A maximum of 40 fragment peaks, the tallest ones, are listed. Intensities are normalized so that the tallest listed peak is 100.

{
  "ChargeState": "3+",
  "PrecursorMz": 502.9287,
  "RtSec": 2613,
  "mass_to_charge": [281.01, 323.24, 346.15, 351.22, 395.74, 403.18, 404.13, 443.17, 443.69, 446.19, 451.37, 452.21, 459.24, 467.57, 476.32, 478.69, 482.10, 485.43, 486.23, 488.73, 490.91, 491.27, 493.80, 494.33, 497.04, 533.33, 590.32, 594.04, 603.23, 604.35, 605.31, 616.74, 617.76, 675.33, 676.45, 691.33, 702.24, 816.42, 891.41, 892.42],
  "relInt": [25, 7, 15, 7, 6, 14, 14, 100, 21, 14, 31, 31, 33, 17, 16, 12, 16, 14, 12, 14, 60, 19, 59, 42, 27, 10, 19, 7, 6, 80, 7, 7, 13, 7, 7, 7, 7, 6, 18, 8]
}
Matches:
- [TMTpro]-IADPDTGETQR | 99%
Mods: a TMTpro tag on the N-terminus
Calculated monoisotopic mass: 1505.7646 Da
Mass error: -0.2 ppm
Intensity explained: 28%
Bond coverage: 5 of 10
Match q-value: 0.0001
From protein: Putative glycosyltransferase (KY5_7130, A0A291QKQ2)
Location: 124-134
Protein's organism: Streptomyces formicae
Precursor neutral mass: 1505.764 Da
Peaks accounted for: y6++ = 346.15, y3 = 404.13, b6++ = 459.24, b7-H2O++ = 478.69, prec-H2O+++ = 497.04, y4 = 533.33, y5 = 590.32, b9-H2O++ = 594.04, b3 = 604.35, b3 13C = 605.31, y6 = 691.33, b5 = 816.42

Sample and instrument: The sample material stems from Streptomyces formicae. Experimental condition: material: whole-cell biomass; medium: SFM agar; time: 5 days growth. The sample was digested using trypsin. Instrument = Orbitrap Eclipse; fragmentation = CID. Fragments were measured at unit resolution, so match them within 0.5 m/z.